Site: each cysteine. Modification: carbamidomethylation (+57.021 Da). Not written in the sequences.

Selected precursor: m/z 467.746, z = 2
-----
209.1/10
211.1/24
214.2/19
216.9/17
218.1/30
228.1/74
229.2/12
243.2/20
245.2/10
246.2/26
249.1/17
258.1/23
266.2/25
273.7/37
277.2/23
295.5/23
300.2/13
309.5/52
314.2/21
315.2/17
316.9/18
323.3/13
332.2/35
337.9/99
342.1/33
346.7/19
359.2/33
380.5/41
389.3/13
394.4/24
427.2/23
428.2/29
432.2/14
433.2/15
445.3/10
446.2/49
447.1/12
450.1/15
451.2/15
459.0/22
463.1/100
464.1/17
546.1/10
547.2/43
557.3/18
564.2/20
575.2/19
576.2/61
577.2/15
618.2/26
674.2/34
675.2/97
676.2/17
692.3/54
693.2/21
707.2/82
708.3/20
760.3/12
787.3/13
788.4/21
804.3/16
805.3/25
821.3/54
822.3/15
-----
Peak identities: 218.1 y2+ | 332.2 y3+ | 463.1 y4+ | 576.2 y5+ | 707.2 y6+ | 821.3 y7+ | 228.1 b2+ | 359.2 b3+ | 788.4 b7+ | 314.2 y3-H2O+ | 211.1 b2-NH3+ | 342.1 b3-NH3+ | 464.1 y4+ isotope | 577.2 y5+ isotope | 708.3 y6+ isotope | 822.3 y7+ isotope
Top candidate: LNMIMNAK (prob. 0.99)
Modifications: none
Chemical formula: C39H71N11O11S2
Theoretical neutral mass: 933.4776 Da
Cleavages seen: 7 of 7
Precursor neutral mass: 933.477 Da
Order not shown by the fragments: none

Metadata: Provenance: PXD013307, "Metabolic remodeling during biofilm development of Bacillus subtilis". The sample derives from Bacillus subtilis subsp. subtilis NCIB 3610 = ATCC 6051 = DSM 10. Conditions of this sample: strain: NCIB 3610; material: pellicle biofilm cells; time: 28 h. The enzyme used for digestion was trypsin. The fragmentation method was HCD. Fragments were measured at unit resolution, so match them within 0.5 m/z.